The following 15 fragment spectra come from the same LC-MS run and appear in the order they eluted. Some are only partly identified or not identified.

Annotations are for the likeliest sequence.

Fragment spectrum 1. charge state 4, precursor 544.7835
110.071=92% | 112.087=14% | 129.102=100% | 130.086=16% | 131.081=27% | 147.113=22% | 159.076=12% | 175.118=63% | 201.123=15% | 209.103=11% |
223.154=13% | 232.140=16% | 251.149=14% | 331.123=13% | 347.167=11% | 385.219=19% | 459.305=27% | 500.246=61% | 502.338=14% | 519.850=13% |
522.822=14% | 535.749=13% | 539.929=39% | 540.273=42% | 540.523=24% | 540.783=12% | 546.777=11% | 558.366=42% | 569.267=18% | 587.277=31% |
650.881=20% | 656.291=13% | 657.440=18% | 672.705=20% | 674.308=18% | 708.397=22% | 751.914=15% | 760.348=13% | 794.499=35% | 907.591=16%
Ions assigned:
* 110.071 = Imm-H
* 112.087 = Imm-R-NH3
* 175.118 = y(1)
* 209.103 = AH internal
* 223.154 = HI-CO internal
* 251.149 = HI internal
* 385.219 = b(3)
* 459.305 = y(4)
* 500.246 = b(4)
* 522.822 = y(9)(2+)
* 540.523 = parent-NH3(4+)
* 558.366 = y(5)
* 569.267 = b(5)-H2O
* 587.277 = b(5)
* 650.881 = y(12)(2+)
* 656.291 = b(6)-H2O
* 657.440 = y(6)
* 674.308 = b(6)
* 708.397 = y(13)(2+)
* 751.914 = y(14)(2+)
* 760.348 = b(14)(2+)
* 794.499 = y(7)
* 907.591 = y(8)
Peptide call: RVEDSSSN(+0.98)GQAHIHVVGVKR (98%)
Formula: C90H150N32O31
Protein's organism: Homo sapiens
Precursor neutral mass: 2175.105 Da
Residues whose order the peaks leave open: R1-E3, G9-A11, G17-K19

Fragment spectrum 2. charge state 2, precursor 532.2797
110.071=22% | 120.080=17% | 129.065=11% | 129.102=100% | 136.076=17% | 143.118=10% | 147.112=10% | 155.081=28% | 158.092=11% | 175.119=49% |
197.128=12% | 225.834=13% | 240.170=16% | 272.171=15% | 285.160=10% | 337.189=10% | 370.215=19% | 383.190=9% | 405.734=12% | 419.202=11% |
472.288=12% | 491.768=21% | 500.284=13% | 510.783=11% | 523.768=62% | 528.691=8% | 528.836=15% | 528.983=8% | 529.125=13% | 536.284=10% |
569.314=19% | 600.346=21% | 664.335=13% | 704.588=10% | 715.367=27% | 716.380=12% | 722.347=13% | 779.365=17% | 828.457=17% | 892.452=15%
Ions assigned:
* 158.092 = y(1)-NH3
* 175.119 = y(1)
* 383.190 = b(3)-NH3
* 472.288 = y(4)-CH4SO
* 500.284 = parent-CH4SO(2+)
* 523.768 = parent-NH3(2+)
* 536.284 = y(4)
* 600.346 = y(5)-CH4SO
* 664.335 = y(5)
* 715.367 = y(6)-CH4SO
* 779.365 = y(6)
* 828.457 = y(7)-CH4SO
* 892.452 = y(7)
Peptide call: (+43.01)-KLDQTIM(+15.99)R (85%); else none of these (15%)
Formula: C43H78N14O15S
Precursor neutral mass: 1062.545 Da
Residues whose order the peaks leave open: T5-M7

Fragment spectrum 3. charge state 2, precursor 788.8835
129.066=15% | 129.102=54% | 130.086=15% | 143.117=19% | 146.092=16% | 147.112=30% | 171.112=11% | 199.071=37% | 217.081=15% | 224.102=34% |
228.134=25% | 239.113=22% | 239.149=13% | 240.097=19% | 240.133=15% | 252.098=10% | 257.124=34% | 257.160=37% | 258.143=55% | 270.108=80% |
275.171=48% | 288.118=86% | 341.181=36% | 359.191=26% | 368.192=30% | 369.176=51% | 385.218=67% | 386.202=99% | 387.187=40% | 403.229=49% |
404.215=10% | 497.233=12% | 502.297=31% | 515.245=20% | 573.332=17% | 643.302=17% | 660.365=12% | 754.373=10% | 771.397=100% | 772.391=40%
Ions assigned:
* 129.102 = y(1)-H2O
* 130.086 = y(1)-NH3
* 147.112 = y(1)
* 239.149 = b(2)-H2O
* 240.133 = b(2)-NH3
* 257.160 = b(2)
Peptide call: KQNSEQIDMQDIK (40%); else none of these (60%)
Precursor neutral mass: 1575.752 Da

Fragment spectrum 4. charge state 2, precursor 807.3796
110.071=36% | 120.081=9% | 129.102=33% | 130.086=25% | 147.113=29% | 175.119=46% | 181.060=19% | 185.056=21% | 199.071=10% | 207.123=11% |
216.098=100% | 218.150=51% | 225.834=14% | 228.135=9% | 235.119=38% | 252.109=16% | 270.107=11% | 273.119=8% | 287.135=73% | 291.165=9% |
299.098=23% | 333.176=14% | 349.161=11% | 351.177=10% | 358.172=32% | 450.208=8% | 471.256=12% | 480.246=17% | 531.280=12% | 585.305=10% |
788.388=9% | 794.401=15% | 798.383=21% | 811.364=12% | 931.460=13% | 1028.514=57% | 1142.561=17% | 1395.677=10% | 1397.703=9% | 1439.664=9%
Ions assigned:
* 175.119 = y(1)
* 185.056 = b(2)
* 273.119 = y(2)-NH3
* 299.098 = b(3)
* 349.161 = b(6)(2+)
* 450.208 = y(7)-H2O(2+)
* 531.280 = y(4)
* 788.388 = y(6)
* 798.383 = parent-H2O(2+)
Peptide call: SN(-17.03)NLEREQEQLDR (60%); else SNN(-17.03)LEREQEQLDR (10%); else none of these (30%)
The fragments leave the site open.
Precursor neutral mass: 1612.745 Da

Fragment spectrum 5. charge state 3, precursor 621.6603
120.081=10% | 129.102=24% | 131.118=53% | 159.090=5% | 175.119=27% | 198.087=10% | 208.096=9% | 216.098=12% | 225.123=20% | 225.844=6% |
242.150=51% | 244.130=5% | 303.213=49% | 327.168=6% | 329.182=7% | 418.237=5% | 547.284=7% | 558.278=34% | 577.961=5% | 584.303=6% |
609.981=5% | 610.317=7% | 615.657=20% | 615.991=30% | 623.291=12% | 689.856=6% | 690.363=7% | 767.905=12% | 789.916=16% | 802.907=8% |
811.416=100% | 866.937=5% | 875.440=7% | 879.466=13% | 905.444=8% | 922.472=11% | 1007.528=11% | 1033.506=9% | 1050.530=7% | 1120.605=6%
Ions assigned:
* 120.081 = Imm-F
* 175.119 = y(1)
* 198.087 = QS-H2O internal
* 216.098 = QS internal
* 225.123 = b(2)-NH3
* 242.150 = b(2)
* 244.130 = DK internal
* 303.213 = y(2)
* 329.182 = b(3)
* 418.237 = y(3)
* 547.284 = y(4)
* 615.657 = parent-H2O(3+)
* 615.991 = parent-NH3(3+)
* 689.856 = y(11)(2+)
* 690.363 = y(11)(2+)+i
* 767.905 = y(13)(2+)
* 802.907 = y(14)-NH3(2+)
* 811.416 = y(14)(2+)
* 866.937 = y(15)-NH3(2+)
* 875.440 = y(15)(2+)
* 905.444 = y(7)-NH3
* 922.472 = y(7)
* 1033.506 = y(8)-NH3
* 1050.530 = y(8)
Peptide call: LQSGVNTLQGFK(+43.01)EDKR (70%); else none of these (30%)
Precursor neutral mass: 1861.959 Da

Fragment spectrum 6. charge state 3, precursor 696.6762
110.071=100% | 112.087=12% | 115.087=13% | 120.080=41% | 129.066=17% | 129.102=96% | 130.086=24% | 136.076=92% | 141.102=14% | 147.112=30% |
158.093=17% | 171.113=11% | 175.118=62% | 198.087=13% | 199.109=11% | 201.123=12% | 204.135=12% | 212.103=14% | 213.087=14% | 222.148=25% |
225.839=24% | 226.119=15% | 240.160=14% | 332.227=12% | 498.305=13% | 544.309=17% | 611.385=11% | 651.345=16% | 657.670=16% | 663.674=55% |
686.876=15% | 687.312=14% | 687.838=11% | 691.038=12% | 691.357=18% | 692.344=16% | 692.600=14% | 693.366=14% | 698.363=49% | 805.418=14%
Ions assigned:
* 120.080 = Imm-F
* 129.102 = y(1)-H2O
* 130.086 = y(1)-NH3
* 147.112 = y(1)
* 171.113 = a(2)
* 199.109 = b(2)
* 204.135 = y(2)
* 332.227 = y(3)
* 544.309 = y(5)
* 687.838 = y(12)(2+)
* 805.418 = y(7)
Peptide call: TPQQTSAS(-18.01)QQMLNFPDKGK (30%); else none of these (70%)
Precursor neutral mass: 2087.007 Da

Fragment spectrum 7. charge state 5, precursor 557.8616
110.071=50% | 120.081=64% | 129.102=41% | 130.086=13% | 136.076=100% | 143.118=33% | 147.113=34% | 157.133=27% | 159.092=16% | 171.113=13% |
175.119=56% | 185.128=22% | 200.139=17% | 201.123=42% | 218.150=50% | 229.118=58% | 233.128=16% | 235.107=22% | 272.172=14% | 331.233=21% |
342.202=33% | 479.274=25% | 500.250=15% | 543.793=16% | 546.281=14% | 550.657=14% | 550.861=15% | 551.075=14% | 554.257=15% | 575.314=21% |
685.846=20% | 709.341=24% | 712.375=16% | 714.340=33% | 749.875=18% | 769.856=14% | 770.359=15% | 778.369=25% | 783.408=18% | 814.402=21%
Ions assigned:
* 110.071 = Imm-H
* 136.076 = Imm-Y
* 159.092 = Imm-W
* 175.119 = y(1)
* 479.274 = y(7)(2+)
* 543.793 = y(8)(2+)
* 546.281 = b(5)
* 554.257 = parent-H2O(5+)
* 709.341 = b(6)
* 714.340 = y(11)(2+)
* 769.856 = y(12)-NH3(2+)
* 770.359 = y(12)-NH3(2+)+i
* 778.369 = y(12)(2+)
Peptide call: ASHHIYPYSSSQD(-18.01)DEEWLRPVMR (15%); else ASHHIYPYSSSQDD(-18.01)EEWLRPVMR (15%); else ASHHIYPYSSSQDDE(-18.01)EWLRPVMR (5%); else none of these (65%)
The fragments leave the site open.
Precursor neutral mass: 2784.272 Da

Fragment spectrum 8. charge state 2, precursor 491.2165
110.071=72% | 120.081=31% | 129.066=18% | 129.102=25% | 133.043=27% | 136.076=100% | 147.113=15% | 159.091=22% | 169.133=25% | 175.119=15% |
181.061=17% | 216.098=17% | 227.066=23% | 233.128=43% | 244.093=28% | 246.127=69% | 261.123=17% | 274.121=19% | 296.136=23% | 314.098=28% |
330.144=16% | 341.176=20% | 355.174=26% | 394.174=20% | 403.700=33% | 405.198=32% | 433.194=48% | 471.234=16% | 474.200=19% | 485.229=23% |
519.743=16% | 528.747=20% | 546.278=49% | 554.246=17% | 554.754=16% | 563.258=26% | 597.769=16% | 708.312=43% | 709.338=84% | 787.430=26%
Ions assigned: nothing assigned
Peptide call: no peptide assigned
Precursor neutral mass: 980.418 Da

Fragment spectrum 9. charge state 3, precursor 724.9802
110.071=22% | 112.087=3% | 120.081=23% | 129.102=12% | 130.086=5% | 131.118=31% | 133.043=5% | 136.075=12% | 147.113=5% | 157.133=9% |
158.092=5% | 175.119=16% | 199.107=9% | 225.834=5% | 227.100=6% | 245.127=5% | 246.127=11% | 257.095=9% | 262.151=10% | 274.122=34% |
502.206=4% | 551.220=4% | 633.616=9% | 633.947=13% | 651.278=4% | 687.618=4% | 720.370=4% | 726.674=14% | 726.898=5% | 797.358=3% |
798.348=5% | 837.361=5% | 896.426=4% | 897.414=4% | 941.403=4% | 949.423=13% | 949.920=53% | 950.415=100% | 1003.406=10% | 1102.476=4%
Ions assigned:
* 112.087 = Imm-R-NH3
* 120.081 = Imm-F
* 133.043 = Imm-C(cam)
* 158.092 = y(1)-NH3
* 175.119 = y(1)
* 199.107 = PE-CO internal
* 227.100 = PE internal
* 245.127 = y(2)-NH3
* 246.127 = a(2)
* 262.151 = y(2)
* 274.122 = b(2)
* 551.220 = y(4)
* 633.947 = y(15)(3+)
* 797.358 = y(6)
* 837.361 = y(13)(2+)
* 896.426 = y(7)
* 941.403 = y(15)-H2O(2+)
* 950.415 = y(15)(2+)
Peptide call: LC(+57.02)PEN(+0.98)FRDEDVFVC(+57.02)ESR (30%); else none of these (70%)
Precursor neutral mass: 2171.919 Da

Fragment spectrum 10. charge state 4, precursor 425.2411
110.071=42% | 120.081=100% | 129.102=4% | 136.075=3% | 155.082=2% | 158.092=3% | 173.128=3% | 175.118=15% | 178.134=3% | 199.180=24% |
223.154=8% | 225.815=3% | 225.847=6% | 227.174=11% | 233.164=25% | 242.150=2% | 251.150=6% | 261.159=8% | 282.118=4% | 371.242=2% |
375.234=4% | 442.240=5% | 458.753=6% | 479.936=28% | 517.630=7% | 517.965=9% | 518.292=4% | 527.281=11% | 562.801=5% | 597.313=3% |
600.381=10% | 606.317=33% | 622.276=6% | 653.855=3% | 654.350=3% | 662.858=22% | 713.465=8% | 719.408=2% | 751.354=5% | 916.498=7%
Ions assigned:
* 110.071 = Imm-H
* 120.081 = Imm-F
* 158.092 = y(1)-NH3
* 175.118 = y(1)
* 199.180 = LL-CO internal
* 227.174 = LL internal
* 233.164 = a(2)
* 261.159 = b(2)
* 282.118 = SH(+57.02) internal
* 375.234 = y(3)
* 442.240 = y(11)(3+)
* 458.753 = y(7)(2+)
* 479.936 = y(12)(3+)
* 517.630 = y(13)(3+)
* 517.965 = y(13)(3+)+i
* 527.281 = y(8)(2+)
* 562.801 = y(9)(2+)
* 597.313 = y(10)-H2O(2+)
* 606.317 = y(10)(2+)
* 653.855 = y(11)-H2O(2+)
* 654.350 = y(11)-NH3(2+)
* 662.858 = y(11)(2+)
* 916.498 = y(7)
Peptide call: FLLLSAHSH(+57.02)FISLR (70%); else none of these (30%)
Precursor neutral mass: 1696.935 Da

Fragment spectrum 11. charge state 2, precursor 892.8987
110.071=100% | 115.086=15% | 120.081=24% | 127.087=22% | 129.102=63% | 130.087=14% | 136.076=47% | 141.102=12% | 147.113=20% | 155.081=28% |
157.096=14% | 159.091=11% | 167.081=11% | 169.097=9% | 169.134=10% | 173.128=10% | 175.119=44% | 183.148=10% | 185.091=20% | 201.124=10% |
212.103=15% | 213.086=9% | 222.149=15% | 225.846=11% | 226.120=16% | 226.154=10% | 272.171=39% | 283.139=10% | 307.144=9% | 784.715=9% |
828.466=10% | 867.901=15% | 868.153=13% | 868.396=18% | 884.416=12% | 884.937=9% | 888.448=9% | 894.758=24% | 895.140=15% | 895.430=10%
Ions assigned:
* 120.081 = Imm-F
* 129.102 = y(1)-H2O
* 130.087 = y(1)-NH3
* 147.113 = y(1)
* 159.091 = Imm-W
* 226.154 = b(2)
* 307.144 = y(2)
Peptide call: KPGQN(+0.98)FMC(+57.02)LWQSC(+57.02)K (25%); else KPGQNFMC(+57.02)LWQ(+0.98)SC(+57.02)K (10%); else KPGQ(+0.98)NFMC(+57.02)LWQSC(+57.02)K (5%); else none of these (60%)
The fragments leave the site open.
Precursor neutral mass: 1783.783 Da

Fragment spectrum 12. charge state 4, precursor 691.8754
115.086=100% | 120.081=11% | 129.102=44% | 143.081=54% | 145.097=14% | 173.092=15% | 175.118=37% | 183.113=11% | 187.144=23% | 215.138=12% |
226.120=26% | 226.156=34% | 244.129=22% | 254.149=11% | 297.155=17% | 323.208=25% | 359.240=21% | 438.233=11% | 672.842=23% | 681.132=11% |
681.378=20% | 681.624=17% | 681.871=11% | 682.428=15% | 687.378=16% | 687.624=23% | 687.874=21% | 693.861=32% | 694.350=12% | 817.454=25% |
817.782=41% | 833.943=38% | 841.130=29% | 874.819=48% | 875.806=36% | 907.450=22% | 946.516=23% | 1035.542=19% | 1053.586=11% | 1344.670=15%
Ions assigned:
* 115.086 = a(1)
* 143.081 = b(1)
* 145.097 = TA-CO internal
* 173.092 = TA internal
* 175.118 = y(1)
* 187.144 = IT-CO internal
* 215.138 = IT internal
* 226.120 = b(2)-H2O
* 226.156 = PK internal
* 244.129 = b(2)
* 297.155 = b(3)-H2O
* 323.208 = PKP internal
* 438.233 = KPPD internal
* 672.842 = y(11)(2+)
* 687.378 = parent-H2O(4+)
* 687.624 = parent-NH3(4+)
* 687.874 = parent-NH3(4+)+i
* 817.454 = y(22)(3+)
* 817.782 = y(22)(3+)+i
* 833.943 = y(14)(2+)
* 841.130 = y(23)(3+)
* 907.450 = y(7)
* 946.516 = y(16)(2+)
* 1035.542 = y(8)
* 1053.586 = y(18)(2+)
* 1344.670 = y(11)
Peptide call: (+43.01)-VTASSGITIPKPPKPPDKPLMPYMR (35%); else none of these (65%)
Precursor neutral mass: 2763.472 Da

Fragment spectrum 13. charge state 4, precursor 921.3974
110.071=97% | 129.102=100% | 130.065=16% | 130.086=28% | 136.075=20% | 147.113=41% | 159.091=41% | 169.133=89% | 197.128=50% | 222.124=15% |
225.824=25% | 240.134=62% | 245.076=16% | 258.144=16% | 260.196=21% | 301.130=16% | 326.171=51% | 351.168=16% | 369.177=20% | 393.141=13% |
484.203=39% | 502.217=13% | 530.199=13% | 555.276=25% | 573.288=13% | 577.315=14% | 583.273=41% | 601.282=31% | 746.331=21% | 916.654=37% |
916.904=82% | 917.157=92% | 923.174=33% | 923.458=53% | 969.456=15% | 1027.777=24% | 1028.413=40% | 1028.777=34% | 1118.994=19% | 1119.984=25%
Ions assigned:
* 110.071 = Imm-H
* 129.102 = y(1)-H2O
* 130.086 = y(1)-NH3
* 136.075 = Imm-Y
* 147.113 = y(1)
* 159.091 = Imm-W
* 169.133 = VP-CO internal
* 197.128 = VP internal
* 240.134 = b(2)-H2O
* 245.076 = ED internal
* 258.144 = b(2)
* 260.196 = y(2)
* 301.130 = HY internal
* 326.171 = PVE internal
* 369.177 = b(3)-H2O
* 393.141 = YND internal
* 484.203 = b(4)-H2O
* 502.217 = b(4)
* 530.199 = HYND internal
* 573.288 = a(5)
* 577.315 = y(4)
* 583.273 = b(5)-H2O
* 601.282 = b(5)
* 916.904 = parent-H2O(4+)
* 917.157 = parent-NH3(4+)
* 969.456 = y(7)
Peptide call: EKEDVPVEMSN(+0.98)GEPGC(+57.02)HYFEQLHYNDMWLK (35%); else EKEDVPVEMSNGEPGC(+57.02)HYFEQ(+0.98)LHYNDMWLK (15%); else EKEDVPVEMSNGEPGC(+57.02)HYFEQLHYN(+0.98)DMWLK (5%); else none of these (45%)
The fragments leave the site open.
Precursor neutral mass: 3681.560 Da

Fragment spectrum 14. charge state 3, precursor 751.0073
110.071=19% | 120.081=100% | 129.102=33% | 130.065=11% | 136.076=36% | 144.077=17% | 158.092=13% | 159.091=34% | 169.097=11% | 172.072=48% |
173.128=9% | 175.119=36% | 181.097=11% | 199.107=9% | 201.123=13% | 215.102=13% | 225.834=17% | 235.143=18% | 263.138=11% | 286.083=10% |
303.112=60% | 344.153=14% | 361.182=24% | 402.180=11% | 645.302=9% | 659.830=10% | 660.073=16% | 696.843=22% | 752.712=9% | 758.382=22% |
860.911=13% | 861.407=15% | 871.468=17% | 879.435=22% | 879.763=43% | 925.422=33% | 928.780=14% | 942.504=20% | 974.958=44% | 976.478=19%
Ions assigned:
* 110.071 = Imm-H
* 120.081 = Imm-F
* 129.102 = y(1)-H2O
* 136.076 = Imm-Y
* 144.077 = a(2)
* 159.091 = Imm-W
* 172.072 = b(2)
* 286.083 = b(3)-NH3
* 303.112 = b(3)
* 402.180 = b(4)
* 645.302 = y(5)
* 758.382 = y(6)
* 871.468 = y(7)
* 925.422 = y(15)(2+)
* 942.504 = y(8)
* 974.958 = y(16)(2+)
Peptide call: NGMVEDWDSFQAILD(-18.01)HTYK (20%); else NGMVEDWDSFQAILDHT(-18.01)YK (20%); else none of these (60%)
The fragments leave the site open.
Precursor neutral mass: 2250.000 Da

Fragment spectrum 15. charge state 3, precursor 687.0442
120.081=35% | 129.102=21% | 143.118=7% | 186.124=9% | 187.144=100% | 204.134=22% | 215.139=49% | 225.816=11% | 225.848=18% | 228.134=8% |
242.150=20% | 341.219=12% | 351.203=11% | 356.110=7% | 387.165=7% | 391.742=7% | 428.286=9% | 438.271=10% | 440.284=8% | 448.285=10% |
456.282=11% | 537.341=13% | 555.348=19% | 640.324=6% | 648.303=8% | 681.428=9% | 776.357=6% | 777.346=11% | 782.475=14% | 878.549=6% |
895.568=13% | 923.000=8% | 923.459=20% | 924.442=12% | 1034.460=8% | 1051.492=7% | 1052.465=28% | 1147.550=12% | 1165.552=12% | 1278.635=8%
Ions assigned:
* 120.081 = Imm-F
* 129.102 = y(1)-H2O
* 186.124 = y(2)-H2O
* 187.144 = a(2)
* 204.134 = y(2)
* 215.139 = b(2)
* 228.134 = VQ internal
* 242.150 = QL internal
* 341.219 = VQL internal
* 351.203 = y(3)
* 428.286 = a(5)
* 438.271 = b(5)-H2O
* 440.284 = LVVQ internal
* 456.282 = b(5)
* 537.341 = b(6)-H2O
* 555.348 = b(6)
* 648.303 = y(6)
* 776.357 = y(7)
* 782.475 = b(8)
* 895.568 = b(9)
* 923.000 = y(17)(2+)
* 1034.460 = y(9)-NH3
* 1051.492 = y(9)
* 1147.550 = y(10)-NH3
Peptide call: TLAGLVVQLLQFQED(-18.01)AFGK (55%); else TLAGLVVQLLQFQE(-18.01)DAFGK (30%); else none of these (15%)
The fragments leave the site open.
Protein's organism: Homo sapiens
Precursor neutral mass: 2058.111 Da

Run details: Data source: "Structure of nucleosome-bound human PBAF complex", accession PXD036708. Source species: Homo sapiens. Sample conditions: strain: Expi293F; material: purified recombinant PBAF complex bound to acetylated nucleosome; treatment: DSS cross-linking with ADP-BeF3. Digestion: trypsin. Data were collected with HCD fragmentation on Q Exactive.